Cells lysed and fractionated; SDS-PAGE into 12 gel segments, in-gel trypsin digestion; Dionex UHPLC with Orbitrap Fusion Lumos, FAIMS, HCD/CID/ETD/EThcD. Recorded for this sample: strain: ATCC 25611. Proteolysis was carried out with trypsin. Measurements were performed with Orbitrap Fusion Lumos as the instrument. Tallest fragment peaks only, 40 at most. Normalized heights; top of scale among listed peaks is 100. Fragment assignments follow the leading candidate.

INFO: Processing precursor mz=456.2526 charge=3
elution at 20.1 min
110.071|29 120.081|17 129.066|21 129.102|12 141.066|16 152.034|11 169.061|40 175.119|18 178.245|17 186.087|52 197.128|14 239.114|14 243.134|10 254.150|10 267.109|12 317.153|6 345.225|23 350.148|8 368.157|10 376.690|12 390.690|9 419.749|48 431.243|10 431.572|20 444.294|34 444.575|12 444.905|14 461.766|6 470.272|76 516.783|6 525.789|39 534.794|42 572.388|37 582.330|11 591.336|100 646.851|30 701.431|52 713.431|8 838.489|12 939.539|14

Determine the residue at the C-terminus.
Arginine, i.e. R.

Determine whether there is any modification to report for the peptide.
No modifications to list.

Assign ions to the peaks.
y1 (175.12); y3 (345.23); y4 (444.29); y5 (572.39); y6 (701.43); y7 (838.49); y7²⁺ (419.75); y8 (939.54); y8²⁺ (470.27); y9²⁺ (534.79); y10²⁺ (591.34); b2 (186.09); y9-H2O²⁺ (525.79); y10-H2O²⁺ (582.33); y11-NH3²⁺ (646.85); b2-NH3 (169.06); TH internal (239.11); LE internal (243.13); HE internal (267.11); ETH-H2O internal (350.15); ETH internal (368.16); Imm-H (110.07)

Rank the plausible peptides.
GQLETHEKVAVR
Estimated probability: 99%

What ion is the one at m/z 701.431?
The m/z 701.431 peak is y6, meaning the last 6 residues (EKVAVR), charge 1+.

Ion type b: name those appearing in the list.
b2.

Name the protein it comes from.
Lipocalin-like domain-containing protein (CTM50_11430, A0A246ESX7), residues 70 to 81; number of other genes with the same peptide: 3.

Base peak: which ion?
The ion at m/z 591.336 is y10²⁺, corresponding to the last 10 residues (LETHEKVAVR), charge 2+.